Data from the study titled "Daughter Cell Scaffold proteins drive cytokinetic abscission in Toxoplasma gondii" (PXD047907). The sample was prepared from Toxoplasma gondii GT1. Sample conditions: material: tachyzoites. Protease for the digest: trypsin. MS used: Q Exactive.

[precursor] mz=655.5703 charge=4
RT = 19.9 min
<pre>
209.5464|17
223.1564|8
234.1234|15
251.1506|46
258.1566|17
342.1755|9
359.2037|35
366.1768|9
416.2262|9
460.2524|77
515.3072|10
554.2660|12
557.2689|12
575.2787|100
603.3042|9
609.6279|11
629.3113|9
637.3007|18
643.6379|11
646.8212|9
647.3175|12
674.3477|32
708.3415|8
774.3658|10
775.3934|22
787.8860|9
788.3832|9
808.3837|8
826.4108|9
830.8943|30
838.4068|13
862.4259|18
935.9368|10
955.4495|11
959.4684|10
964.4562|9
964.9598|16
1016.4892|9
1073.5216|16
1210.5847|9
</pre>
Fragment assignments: 359.2037 (y3), 460.2524 (y4), 575.2787 (y5), 674.3477 (y6), 775.3934 (y7), 862.4259 (y8), 1073.5216 (y11), 1210.5847 (y12), 787.8860 (y16 2+), 838.4068 (y17 2+), 251.1506 (b2), 366.1768 (b3), 830.8943 (b16 2+), 554.2660 (b16 3+), 342.1755 (y3-NH3), 557.2689 (y5-H2O), 964.4562 (b19-H2O 2+), 223.1564 (a2), 788.3832 (y16 2+ isotope), 964.9598 (b19-H2O 2+ isotope)
Candidate: LHDDKSTFTGVHAHGGPSTVDTPSR
Certainty: 99%
Alternatives: n/a
Mods: none | Theoretical neutral mass: 2618.2473 Da | Precursor error: +1.8 ppm | Bond coverage: 13 of 24 | Species: Toxoplasma gondii | Order not shown by the fragments: L1-H2, D4-F8, G10-A13, P23-R25